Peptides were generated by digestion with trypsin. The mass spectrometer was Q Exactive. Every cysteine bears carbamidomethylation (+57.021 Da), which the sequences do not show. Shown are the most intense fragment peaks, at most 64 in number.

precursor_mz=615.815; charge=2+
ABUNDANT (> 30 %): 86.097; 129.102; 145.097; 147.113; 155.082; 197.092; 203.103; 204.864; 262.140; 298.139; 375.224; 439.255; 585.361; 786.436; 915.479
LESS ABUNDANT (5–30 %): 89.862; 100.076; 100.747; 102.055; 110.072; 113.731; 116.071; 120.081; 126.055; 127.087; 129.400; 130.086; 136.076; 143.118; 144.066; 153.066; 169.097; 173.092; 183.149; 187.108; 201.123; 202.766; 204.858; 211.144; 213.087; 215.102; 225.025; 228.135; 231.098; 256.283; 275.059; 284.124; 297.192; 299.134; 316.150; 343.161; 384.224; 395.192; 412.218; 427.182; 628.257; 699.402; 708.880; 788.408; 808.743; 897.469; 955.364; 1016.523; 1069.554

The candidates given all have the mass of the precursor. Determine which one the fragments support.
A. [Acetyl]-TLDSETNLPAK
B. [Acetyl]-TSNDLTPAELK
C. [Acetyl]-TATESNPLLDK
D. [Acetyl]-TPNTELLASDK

Selected: C, [Acetyl]-TATESNPLLDK. Number of matched b and y ions: 2 for A, 3 for B, 11 for C and 3 for D.

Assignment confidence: very high, 99%
Peak assignments: 147.113 = y1 | 262.140 = y2 | 375.224 = y3 | 585.361 = y5 | 699.402 = y6 | 786.436 = y7 | 915.479 = y8 | 1016.523 = y9 | 144.066 = b1 | 215.102 = b2 | 316.150 = b3 | 129.102 = y1-18 | 130.086 = y1-17 | 897.469 = y8-18 | 1069.554 = y10-18 | 197.092 = b2-18 | 298.139 = b3-18 | 427.182 = b4-18 | 628.257 = b6-18 | 116.071 = a1 | 187.108 = a2 | 145.097 = internal AT-28 | 155.082 = internal AT-18 | 173.092 = internal AT | 183.149 = internal PL-28 | 203.103 = internal TE-28 | 211.144 = internal PL | 213.087 = internal TE-18 | 231.098 = internal TE | 299.134 = internal SNP | 412.218 = internal SNPL | 439.255 = internal PLLD | 86.097 = imm. L/I | 102.055 = imm. E